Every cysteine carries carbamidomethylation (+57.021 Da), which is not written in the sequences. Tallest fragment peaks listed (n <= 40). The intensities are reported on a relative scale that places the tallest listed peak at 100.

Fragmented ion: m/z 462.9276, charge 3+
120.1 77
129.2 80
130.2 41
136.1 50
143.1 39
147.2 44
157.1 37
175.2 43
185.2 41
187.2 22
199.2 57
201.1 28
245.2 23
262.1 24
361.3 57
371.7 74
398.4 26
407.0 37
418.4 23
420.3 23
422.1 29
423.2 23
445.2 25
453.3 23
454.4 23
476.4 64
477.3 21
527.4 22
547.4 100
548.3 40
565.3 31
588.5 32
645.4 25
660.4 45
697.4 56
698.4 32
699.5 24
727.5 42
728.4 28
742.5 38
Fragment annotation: 175.2 [y1 +R] | 262.1 [y2 +S] | 361.3 [y3 +V] | 476.4 [y4 +D] | 547.4 [y5 +A] | 660.4 [y6 +L] | 143.1 [b2 2+ +RK] | 398.4 [b3 +L] | 527.4 [b4 +E] | 727.5 [b6 +AE] | 157.1 [y1-H2O] | 245.2 [y2-NH3] | 129.2 [a1] | 477.3 [y4 iso1] | 548.3 [y5 iso1]
Interpretation: RKLEAELADVSR, near certain
Calculated mass: 1385.7627 Da
Precursor error: -1.2 ppm
Explained intensity: 42%
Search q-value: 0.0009
Protein match: Uncharacterized protein (A0A913XA20)
Location: 1054-1065
Residues whose order the peaks leave open: R1-K2, A5-E6

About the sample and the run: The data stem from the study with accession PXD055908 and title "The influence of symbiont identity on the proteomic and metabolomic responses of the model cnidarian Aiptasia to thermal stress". The sample was taken from Exaiptasia diaphana. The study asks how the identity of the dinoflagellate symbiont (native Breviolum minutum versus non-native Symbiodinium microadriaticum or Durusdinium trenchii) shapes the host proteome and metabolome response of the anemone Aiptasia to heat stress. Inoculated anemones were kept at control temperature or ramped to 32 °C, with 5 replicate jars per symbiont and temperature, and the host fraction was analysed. Conditions of this sample: material: host tissue fraction (symbionts removed). Proteins were proteolysed with trypsin. Fragmentation was carried out by HCD, with Orbitrap Fusion Lumos as the instrument. Fragment masses are of low resolution, good to about 0.5 m/z.